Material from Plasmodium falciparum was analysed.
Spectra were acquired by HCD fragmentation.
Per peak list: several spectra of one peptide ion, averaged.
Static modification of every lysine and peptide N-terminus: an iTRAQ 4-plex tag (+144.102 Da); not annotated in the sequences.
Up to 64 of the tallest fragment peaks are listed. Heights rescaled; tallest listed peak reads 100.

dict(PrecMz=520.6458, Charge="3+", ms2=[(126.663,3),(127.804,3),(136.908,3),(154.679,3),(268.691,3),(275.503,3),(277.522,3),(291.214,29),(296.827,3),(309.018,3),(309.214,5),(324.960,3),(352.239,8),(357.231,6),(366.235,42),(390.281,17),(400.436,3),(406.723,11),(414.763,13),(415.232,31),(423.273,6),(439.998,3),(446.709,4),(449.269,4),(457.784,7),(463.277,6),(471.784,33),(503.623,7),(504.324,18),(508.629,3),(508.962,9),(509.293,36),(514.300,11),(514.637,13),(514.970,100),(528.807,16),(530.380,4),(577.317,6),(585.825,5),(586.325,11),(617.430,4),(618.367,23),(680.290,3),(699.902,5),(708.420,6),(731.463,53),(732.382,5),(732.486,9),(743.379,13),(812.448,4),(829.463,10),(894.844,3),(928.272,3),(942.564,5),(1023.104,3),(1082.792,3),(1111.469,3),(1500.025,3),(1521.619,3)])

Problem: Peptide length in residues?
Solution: Residue count: 10.

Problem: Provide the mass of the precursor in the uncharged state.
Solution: Neutral mass: 1558.916 Da; formula: (m/z − 1.00728) × 3.

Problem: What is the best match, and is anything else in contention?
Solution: KLSNPNNNVK
Est. probability: 99%

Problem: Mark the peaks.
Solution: y1 291.214, y2 390.281, y3 504.324, y4 618.367, y6 829.463, y6++ 415.232, b3++ 309.214, b4 731.463, b4++ 366.235, b5++ 414.763, b6 942.564, b6++ 471.784, b7++ 528.807, b8++ 585.825, y6-NH3++ 406.723, b4-H2O++ 357.231, b8-NH3++ 577.317, parent-H2O+++ 514.637, parent-NH3+++ 514.970

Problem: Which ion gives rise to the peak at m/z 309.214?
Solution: At m/z 309.214: b3++, corresponding to the first 3 residues (KLS), charge 2+.

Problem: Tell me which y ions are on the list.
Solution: y1, y2, y3, y4 and y6.